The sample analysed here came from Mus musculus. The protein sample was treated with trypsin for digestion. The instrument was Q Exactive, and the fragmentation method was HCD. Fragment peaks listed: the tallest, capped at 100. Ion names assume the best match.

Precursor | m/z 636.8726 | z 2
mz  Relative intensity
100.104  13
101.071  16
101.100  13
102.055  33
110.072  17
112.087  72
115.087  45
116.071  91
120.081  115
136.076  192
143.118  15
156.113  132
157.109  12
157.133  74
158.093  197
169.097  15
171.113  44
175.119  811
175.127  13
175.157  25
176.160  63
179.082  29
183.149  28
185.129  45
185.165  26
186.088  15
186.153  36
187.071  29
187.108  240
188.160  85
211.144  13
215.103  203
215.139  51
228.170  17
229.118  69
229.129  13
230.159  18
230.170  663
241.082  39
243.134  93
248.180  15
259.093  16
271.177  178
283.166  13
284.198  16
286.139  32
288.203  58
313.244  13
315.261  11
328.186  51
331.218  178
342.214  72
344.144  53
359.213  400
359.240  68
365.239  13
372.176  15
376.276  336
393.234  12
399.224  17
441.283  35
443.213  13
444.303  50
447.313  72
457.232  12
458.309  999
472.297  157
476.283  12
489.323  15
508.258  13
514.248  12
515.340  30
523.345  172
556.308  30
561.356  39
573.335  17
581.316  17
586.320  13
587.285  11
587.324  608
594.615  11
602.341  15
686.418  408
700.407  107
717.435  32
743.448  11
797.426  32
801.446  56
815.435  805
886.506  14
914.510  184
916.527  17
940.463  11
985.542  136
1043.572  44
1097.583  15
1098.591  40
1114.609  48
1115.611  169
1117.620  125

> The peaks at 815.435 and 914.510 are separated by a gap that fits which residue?
Gap of 99.075 observed, consistent with residue mass 99.068 for valine (V).

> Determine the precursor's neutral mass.
1271.731 Da, i.e. (m/z − 1.00728) × 2.

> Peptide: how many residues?
Length: 9 residues.

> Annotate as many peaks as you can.
- y1 +R, 175.119
- y2 +L, 288.203
- y3 +A, 359.240
- y4 +V, 458.309
- y5 +D, 573.335
- y6 +L, 686.418
- y7 +D, 801.446
- b1 +[TMT6plex]-E, 359.213
- b2 +I, 472.297
- b3 +D, 587.324
- b4 +L, 700.407
- b5 +D, 815.435
- b6 +V, 914.510
- b7 +A, 985.542
- y1-H2O, 157.109
- y1-NH3, 158.093
- y2-NH3, 271.177
- y3-NH3, 342.214
- y4-NH3, 441.283
- y5-NH3, 556.308
- b5-H2O, 797.426
- a1, 331.218
- a2, 444.303
- a6, 886.506
- internal VA-CO, 143.118
- internal AL-CO, 157.133
- internal VA, 171.113
- internal AL, 185.129
- internal DV-CO, 187.108
- internal DV, 215.103
- internal ID, 229.118
- internal VAL, 284.198
- internal DVA, 286.139
- internal LDV, 328.186
- internal DLD, 344.144
- internal LDVA, 399.224
- internal DLDV, 443.213
- internal IDLD, 457.232
- imm(E), 102.055
- imm(R-NH3), 112.087
- tag ion, 230.170

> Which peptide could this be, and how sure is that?
[TMT6plex]-EIDLDVALR - 0.99

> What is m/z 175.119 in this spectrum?
Peak m/z 175.119 -> y1: the last residue (R), charge 1+.

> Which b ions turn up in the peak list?
b1, b2, b3, b4, b5, b6 and b7.

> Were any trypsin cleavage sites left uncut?
No site was missed.